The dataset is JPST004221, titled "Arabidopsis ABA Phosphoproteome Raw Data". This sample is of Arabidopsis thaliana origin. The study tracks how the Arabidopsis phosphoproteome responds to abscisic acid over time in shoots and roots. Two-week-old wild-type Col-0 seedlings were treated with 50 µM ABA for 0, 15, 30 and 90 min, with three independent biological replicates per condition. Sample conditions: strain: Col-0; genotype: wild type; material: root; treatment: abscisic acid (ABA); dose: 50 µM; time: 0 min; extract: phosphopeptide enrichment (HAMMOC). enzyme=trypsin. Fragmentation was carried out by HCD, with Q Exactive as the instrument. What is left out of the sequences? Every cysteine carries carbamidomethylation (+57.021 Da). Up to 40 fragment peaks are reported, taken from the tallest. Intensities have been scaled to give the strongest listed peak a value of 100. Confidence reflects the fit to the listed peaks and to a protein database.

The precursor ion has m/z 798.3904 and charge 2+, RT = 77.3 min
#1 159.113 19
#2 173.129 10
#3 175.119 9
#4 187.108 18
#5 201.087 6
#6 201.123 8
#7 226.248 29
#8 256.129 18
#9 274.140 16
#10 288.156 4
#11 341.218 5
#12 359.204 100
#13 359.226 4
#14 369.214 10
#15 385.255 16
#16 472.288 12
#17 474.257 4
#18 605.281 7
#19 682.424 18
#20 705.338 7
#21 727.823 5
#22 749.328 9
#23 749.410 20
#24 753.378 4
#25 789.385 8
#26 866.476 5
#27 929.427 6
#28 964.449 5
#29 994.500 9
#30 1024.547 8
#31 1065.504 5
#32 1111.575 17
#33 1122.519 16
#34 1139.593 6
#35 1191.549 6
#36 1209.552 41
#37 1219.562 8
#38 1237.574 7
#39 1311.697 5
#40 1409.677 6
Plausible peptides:
1) SVSISGTDS(ph)PLLPSR, probability 99%
Modified residues: phosphorylation on S9
Chemical formula: C64H111N18O27P
Calculated mass: 1594.7604 Da
Matched intensity: 78%
Neutral mass: 1594.766 Da
Order taken from the database: S1-V2, D8-S9, P10-L11, P13-S14
Ions assigned:
a2: 159.113
int. SI-CO: 173.129
y1: 175.119
b2: 187.108
int. SI: 201.123
b3-H2O: 256.129
b3: 274.140
int. SIS: 288.156
y3: 359.204
b4-H2O: 369.214
y4: 472.288
b5: 474.257
y11++: 605.281
y6: 682.424
y13++: 705.338
precursor-H2O++: 789.385
y8-H3PO4: 866.476
y8: 964.449
y10-H3PO4: 1024.547
y9: 1065.504
y11-H3PO4: 1111.575
y10: 1122.519
b12-H3PO4: 1139.593
y11-H2O: 1191.549
y11: 1209.552
b12-H2O: 1219.562
b12: 1237.574
y13-H3PO4: 1311.697
y13: 1409.677